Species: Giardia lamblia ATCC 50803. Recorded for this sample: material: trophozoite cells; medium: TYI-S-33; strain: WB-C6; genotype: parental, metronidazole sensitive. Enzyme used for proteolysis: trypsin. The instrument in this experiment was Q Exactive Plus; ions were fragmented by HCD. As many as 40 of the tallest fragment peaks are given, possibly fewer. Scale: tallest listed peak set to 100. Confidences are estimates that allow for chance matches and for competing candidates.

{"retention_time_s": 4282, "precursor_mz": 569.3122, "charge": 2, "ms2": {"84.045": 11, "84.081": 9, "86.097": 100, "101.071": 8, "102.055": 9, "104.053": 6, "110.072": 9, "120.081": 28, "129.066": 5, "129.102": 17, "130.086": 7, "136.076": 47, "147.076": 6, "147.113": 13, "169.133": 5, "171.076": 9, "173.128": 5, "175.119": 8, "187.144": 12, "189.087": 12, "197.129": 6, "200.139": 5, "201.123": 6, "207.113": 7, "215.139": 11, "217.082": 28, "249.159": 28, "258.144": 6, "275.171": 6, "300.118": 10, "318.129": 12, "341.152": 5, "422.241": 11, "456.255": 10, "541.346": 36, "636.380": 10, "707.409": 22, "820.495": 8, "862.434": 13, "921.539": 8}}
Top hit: TDTLATIFQK
Est. probability: 0.99
Modifications: none | Theoretical neutral mass: 1136.6077 Da | Mass error: +1.9 ppm | Share of listed intensity explained: 60% | Protein: RNase L inhibitor (GL50803_007662, E2RTS3) | Location: 190-199 | Protein's organism: Giardia intestinalis | Observed mass: 1136.610 Da | Order not fixed by the main ion series: T1-D2, A5-I7
Peak identities:
84.045	imm Q-NH3
84.081	imm K-NH3
86.097	imm L/I
101.071	imm Q
120.081	imm F
129.102	y1-H2O
130.086	y1-NH3
147.113	y1
187.144	internal TL-CO
189.087	a2
197.129	internal TL-H2O
215.139	internal TL
217.082	b2
258.144	y2-NH3
275.171	y2
300.118	b3-H2O
318.129	b3
422.241	y3
707.409	y6
820.495	y7
921.539	y8